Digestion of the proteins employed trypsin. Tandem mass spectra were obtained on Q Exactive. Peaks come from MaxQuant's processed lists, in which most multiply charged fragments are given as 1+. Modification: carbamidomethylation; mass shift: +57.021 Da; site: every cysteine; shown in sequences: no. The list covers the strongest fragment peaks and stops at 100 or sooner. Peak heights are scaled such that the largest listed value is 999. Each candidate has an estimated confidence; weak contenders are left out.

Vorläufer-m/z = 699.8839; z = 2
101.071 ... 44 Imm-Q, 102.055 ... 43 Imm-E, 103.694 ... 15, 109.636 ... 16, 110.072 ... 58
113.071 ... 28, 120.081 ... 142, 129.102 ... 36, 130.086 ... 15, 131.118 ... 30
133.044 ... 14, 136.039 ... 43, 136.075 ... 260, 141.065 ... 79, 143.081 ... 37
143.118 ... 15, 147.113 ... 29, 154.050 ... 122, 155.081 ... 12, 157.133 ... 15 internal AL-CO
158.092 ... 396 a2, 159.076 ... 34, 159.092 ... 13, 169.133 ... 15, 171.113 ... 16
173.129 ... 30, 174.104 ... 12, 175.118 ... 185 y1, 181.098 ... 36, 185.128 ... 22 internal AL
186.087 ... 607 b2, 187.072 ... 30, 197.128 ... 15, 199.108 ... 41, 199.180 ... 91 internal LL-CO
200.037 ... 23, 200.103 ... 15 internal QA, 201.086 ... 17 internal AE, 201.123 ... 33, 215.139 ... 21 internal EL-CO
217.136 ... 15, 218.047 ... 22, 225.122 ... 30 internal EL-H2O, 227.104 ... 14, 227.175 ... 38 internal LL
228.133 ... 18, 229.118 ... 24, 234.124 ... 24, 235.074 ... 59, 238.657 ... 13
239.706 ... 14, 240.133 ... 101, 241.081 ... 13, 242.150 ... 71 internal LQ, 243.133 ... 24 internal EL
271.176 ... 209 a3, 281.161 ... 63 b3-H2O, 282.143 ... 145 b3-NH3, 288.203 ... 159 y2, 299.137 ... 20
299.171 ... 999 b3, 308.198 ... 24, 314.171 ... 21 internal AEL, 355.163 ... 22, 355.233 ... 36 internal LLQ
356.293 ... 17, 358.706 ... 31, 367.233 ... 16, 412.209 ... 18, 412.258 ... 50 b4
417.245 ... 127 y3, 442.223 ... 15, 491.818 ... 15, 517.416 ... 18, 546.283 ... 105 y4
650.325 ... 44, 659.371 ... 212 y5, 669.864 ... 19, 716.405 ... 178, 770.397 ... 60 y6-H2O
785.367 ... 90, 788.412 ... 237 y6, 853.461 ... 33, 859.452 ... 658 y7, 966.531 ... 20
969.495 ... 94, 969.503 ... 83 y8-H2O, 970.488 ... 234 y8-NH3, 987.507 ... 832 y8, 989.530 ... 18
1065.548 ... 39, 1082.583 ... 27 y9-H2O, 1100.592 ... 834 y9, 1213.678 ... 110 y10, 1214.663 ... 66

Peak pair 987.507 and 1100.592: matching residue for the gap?
The match is leucine or isoleucine (L/I): gap 113.085, residue mass 113.084.

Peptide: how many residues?
Its length is 12 residues.

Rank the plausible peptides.
NALLQAELEELR - secure, 99%